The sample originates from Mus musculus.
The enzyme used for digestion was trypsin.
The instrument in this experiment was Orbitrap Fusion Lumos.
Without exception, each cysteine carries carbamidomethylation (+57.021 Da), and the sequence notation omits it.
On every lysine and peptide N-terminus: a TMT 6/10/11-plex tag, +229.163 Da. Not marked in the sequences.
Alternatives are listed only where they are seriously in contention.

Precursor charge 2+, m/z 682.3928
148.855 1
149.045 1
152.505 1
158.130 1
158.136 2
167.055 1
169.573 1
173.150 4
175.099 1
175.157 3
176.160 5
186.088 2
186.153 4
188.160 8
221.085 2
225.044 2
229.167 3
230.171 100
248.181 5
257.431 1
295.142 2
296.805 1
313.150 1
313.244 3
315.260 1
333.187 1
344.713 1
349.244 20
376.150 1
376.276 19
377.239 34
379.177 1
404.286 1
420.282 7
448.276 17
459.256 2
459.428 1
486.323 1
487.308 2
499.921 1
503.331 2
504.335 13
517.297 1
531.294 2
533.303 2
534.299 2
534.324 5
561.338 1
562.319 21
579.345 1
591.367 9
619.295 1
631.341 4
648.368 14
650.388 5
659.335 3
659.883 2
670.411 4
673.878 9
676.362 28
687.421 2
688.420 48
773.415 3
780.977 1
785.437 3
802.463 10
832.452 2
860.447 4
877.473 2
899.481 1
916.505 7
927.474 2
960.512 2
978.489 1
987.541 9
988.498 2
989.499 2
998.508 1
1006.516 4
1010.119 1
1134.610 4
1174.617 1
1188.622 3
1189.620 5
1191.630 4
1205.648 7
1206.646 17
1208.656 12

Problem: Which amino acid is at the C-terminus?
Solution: K = lysine.

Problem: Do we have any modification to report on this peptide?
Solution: None.

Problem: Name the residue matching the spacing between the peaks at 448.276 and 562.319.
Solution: The difference is 114.043, which corresponds to asparagine (N), residue mass 114.043.

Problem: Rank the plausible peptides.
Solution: FANNPSQK - 99%

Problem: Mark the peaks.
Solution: internal AN (186.088) | whole tag (230.171) | internal PSQ-H2O (295.142) | internal PSQ (313.150) | y4(2+) (344.713) | a1 (349.244) | y1 (376.276) | b1 (377.239) | a2 (420.282) | b2 (448.276) | y2-H2O (486.323) | y2-NH3 (487.308) | y2 (504.335) | a3 (534.324) | b3 (562.319) | y3 (591.367) | a4 (648.368) | b4-NH3 (659.335) | y4-H2O (670.411) | parent-NH3(2+) (673.878) | b4 (676.362) | y4 (688.420) | b5 (773.415) | y5-NH3 (785.437) | y5 (802.463) | a6 (832.452) | b6 (860.447) | y6-NH3 (899.481) | y6 (916.505) | a7 (960.512) | y7 (987.541) | b7 (988.498) | b7 M+1 (989.499)

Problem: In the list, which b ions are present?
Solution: b1, b2, b3, b4, b5, b6 and b7.

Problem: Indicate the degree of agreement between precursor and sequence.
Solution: The error is +3.6 ppm, given a calculated m/z of 682.3903.

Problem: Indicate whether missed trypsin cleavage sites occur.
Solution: No, none.